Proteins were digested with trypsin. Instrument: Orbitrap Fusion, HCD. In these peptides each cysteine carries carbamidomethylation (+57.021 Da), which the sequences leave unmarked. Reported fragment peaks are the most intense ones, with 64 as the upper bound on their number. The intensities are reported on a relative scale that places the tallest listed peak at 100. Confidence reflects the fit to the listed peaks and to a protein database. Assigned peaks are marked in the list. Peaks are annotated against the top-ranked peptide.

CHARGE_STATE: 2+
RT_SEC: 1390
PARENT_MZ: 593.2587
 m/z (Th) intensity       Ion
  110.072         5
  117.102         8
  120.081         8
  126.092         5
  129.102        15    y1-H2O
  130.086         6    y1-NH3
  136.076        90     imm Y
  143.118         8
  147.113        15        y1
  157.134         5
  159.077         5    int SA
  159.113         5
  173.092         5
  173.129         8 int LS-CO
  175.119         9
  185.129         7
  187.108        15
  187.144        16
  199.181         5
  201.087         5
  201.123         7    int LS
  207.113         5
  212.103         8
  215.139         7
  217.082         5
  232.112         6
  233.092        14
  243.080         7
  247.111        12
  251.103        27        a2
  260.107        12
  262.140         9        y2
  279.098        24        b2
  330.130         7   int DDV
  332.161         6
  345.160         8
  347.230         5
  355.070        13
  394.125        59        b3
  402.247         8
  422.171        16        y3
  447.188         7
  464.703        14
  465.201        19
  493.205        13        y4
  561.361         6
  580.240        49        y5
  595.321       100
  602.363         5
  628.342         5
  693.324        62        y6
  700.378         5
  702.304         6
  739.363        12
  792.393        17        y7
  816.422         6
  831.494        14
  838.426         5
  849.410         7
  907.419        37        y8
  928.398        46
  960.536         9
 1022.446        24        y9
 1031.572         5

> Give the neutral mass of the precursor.
(m/z − 1.00728) × 2 = 1184.503 Da.

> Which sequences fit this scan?
YDDVLSACDK
Chance of being right: 99%

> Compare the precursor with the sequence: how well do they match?
By calculation the m/z is 593.2583, which means an error of +0.8 ppm.

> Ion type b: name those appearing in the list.
b2 and b3.

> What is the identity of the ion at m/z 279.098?
The ion b2 accounts for m/z 279.098: the first 2 residues (YD), charge 1+.

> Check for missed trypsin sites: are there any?
No missed sites.